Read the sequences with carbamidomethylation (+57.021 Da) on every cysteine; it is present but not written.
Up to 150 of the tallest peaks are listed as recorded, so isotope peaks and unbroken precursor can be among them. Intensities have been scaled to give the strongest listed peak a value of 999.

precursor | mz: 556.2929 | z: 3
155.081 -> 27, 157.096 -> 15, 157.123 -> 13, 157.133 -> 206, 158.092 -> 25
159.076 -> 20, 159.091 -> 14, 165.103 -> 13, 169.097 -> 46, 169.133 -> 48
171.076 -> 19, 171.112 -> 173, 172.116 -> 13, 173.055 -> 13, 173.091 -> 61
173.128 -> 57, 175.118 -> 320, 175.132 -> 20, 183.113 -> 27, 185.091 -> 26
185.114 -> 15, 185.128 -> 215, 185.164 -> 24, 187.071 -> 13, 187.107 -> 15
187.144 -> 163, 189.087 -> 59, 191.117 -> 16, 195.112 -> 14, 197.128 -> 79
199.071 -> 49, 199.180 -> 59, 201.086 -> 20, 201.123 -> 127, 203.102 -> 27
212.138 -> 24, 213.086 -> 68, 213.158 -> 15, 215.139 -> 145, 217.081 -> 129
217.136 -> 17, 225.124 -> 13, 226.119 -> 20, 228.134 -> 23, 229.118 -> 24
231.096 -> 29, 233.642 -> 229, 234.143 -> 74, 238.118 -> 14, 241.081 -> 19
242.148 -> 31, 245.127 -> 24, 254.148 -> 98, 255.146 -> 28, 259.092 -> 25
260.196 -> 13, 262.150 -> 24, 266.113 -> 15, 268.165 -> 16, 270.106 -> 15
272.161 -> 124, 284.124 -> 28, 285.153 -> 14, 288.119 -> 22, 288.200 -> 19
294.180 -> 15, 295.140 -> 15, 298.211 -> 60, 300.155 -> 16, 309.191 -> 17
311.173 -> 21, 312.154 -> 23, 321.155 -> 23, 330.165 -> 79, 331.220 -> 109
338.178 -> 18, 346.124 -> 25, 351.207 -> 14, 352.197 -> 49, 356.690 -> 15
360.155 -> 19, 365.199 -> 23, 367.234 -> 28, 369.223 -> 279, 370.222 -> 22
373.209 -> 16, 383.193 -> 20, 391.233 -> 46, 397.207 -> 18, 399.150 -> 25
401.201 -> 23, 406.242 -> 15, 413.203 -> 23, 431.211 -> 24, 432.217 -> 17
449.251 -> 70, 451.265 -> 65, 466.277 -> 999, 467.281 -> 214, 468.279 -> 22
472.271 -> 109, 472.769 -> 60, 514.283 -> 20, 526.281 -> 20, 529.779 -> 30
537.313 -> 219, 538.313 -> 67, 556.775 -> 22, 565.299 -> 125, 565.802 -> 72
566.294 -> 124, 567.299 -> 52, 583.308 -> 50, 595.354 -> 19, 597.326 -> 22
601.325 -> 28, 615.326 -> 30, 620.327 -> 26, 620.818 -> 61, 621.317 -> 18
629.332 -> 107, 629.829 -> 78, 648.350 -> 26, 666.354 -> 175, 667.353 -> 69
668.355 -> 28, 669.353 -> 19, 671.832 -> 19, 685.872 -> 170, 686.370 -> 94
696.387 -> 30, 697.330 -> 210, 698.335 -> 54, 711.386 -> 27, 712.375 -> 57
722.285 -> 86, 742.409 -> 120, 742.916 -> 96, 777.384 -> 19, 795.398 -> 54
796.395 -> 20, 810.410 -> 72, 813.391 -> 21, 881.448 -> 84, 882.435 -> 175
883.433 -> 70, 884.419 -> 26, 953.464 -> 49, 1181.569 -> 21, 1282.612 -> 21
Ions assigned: 175.118 (y1 +R), 369.223 (y3 +PP), 185.114 (y3²⁺), 466.277 (y4 +P), 233.642 (y4²⁺), 537.313 (y5 +A), 666.354 (y6 +E), 795.398 (y7 +E), 882.435 (y8 +S), 953.464 (y9 +A), 1181.569 (y11 +DL), 1282.612 (y12 +T), 171.112 (b2 +AV), 272.161 (b3 +T), 601.325 (b6 +LTD), 158.092 (y1-NH3), 255.146 (y2-NH3), 352.197 (y3-NH3), 449.251 (y4-NH3), 648.350 (y6-H2O), 777.384 (y7-H2O), 254.148 (b3-H2O), 367.234 (b4-H2O), 583.308 (b6-H2O), 696.387 (b7-H2O), 157.133 (int(LA-CO)), 159.076 (int(AS)), 169.097 (int(AP)), 173.091 (int(EA-CO)), 173.128 (int(VT-CO)), 183.113 (int(VT-H2O)), 185.128 (int(LA)), 187.144 (int(TL-CO)), 189.087 (int(TD-CO)), 195.112 (int(PP)), 197.128 (int(TL-H2O)), 199.071 (int(TD-H2O)), 201.086 (int(EA)), 201.123 (int(VT)), 215.139 (int(TL)), 217.081 (int(TD)), 229.118 (int(DL)), 241.081 (int(EE-H2O)), 259.092 (int(EE)), 270.106 (int(ASE-H2O)), 288.119 (int(ASE)), 300.155 (int(DLA)), 312.154 (int(LTD-H2O)), 330.165 (int(LTD)), 346.124 (int(SEE)), 401.201 (int(TDLA)), 431.211 (int(TLTD)), 172.116 (b2+i), 234.143 (y4²⁺+i), 467.281 (y4+i), 468.279 (y4+2i), 538.313 (y5+i), 667.353 (y6+i), 668.355 (y6+2i), 669.353 (y6+3i), 796.395 (y7+i), 883.433 (y8+i)
Peptide candidates:
1) AVTLTDLASEEAPPPR [very strong]
Modified residues: none
Elemental formula: C72H119N19O26
Protein: DNA repair protein RadA (radA, Q5LQ22)
Species: Ruegeria pomeroyi
Observed mass: 1665.857 Da
Stretches of unproven order: A1-V2
Likely also present: ETALMDIYR, charge 2, m/z 556.28; its peaks: 231.096 (b2), 338.178 (y2), 451.265 (y3), 566.294 (y4), 697.330 (y5), 810.410 (y6), 881.448 (y7)

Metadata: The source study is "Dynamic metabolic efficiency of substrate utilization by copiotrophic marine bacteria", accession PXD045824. The study covers Alteromonas macleodii and Ruegeria pomeroyi DSS-3. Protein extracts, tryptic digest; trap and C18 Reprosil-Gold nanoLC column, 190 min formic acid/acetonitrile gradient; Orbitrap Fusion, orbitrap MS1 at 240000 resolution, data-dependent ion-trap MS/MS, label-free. The sample: strain: DSS-3; material: cells; medium: acetate. The peptides result from digestion with trypsin. Acquired on Orbitrap Fusion.